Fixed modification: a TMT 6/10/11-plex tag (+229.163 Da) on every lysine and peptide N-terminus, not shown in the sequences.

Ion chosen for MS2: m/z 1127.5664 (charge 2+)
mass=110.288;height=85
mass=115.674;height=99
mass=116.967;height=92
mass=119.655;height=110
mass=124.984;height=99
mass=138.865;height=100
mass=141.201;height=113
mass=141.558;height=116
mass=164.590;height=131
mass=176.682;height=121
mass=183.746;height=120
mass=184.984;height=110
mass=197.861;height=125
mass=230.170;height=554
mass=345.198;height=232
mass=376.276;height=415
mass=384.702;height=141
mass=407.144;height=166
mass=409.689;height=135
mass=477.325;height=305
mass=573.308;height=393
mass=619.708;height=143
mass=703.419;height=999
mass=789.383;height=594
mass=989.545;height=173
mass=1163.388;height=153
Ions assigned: 376.276 y1 +K | 477.325 y2 +T | 703.419 y4 +PE | 989.545 y7 +ASQ | 345.198 b1 +D | 573.308 b3 +LD | 789.383 b5 +TD | 230.170 whole tag
Proposed sequence: DLDTDFTNNASQPETK
Chance of being right: 90%
Mass error: +0.7 ppm; Share of listed intensity explained: 63%; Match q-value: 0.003; Measured neutral mass: 2253.118 Da; Stretches of unproven order: L2-D3, T4-D5, F6-N9, A10-Q12, P13-E14

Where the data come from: Derived from Canis lupus familiaris. Experimental condition: strain: MDCK-II. Proteolysis: trypsin. Instrument | Orbitrap Fusion Lumos.